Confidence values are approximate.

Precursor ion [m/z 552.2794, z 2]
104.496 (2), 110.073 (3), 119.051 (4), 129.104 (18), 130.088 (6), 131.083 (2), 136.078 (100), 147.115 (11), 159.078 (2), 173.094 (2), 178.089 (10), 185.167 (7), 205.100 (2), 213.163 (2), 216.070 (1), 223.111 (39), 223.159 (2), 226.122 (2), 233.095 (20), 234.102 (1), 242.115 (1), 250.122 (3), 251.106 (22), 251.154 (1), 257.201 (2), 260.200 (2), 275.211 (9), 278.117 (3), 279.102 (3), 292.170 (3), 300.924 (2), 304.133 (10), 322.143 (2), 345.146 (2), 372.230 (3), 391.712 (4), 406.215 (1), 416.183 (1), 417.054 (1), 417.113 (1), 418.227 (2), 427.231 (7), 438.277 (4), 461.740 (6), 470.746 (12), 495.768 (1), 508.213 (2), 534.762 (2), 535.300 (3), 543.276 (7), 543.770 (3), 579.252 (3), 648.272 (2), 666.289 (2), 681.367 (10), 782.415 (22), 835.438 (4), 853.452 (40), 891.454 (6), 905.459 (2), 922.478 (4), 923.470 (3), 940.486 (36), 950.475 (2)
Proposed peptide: YSATENYKK
Assignment confidence: almost certain, 99%
Formula: C49H74N12O17; Precursor error: +13.4 ppm; Bonds covered: 7 of 8; Protein match: Helix-turn-helix transcriptional regulator (RAK27_03760, A0AAW9JW89); Species: Carnobacterium maltaromaticum; Precursor neutral mass: 1102.544 Da; Peptide ends: one end was not made by the enzyme; Residues the ladder does not order: E5-N6
Marked peaks: 129.104 (y1-H2O), 130.088 (y1-NH3), 131.083 (internal SA-CO), 136.078 (Y immonium), 147.115 (y1), 159.078 (internal SA), 173.094 (internal AT), 223.111 (a2), 233.095 (b2-H2O), 250.122 (internal NY-CO), 251.106 (b2), 257.201 (y2-H2O), 275.211 (y2), 278.117 (internal NY), 292.170 (internal YK), 304.133 (b3-H2O), 322.143 (b3), 345.146 (internal TEN), 391.712 (y6(2+)), 406.215 (internal NYK), 416.183 (internal ATEN), 418.227 (y7-H2O(2+)), 427.231 (y7(2+)), 438.277 (y3), 461.740 (y8-H2O(2+)), 470.746 (y8(2+)), 508.213 (internal TENY), 535.300 (y4-NH3), 543.276 (precursor-H2O(2+)), 543.770 (precursor-NH3(2+)), 648.272 (b6-H2O), 681.367 (y5), 782.415 (y6), 835.438 (y7-H2O), 853.452 (y7), 922.478 (y8-H2O), 940.486 (y8)

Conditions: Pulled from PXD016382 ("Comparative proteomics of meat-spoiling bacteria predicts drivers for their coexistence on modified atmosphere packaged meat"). Proteins were cut into peptides with trypsin. Fragmentation was carried out by HCD, with Q Exactive HF-X as the instrument.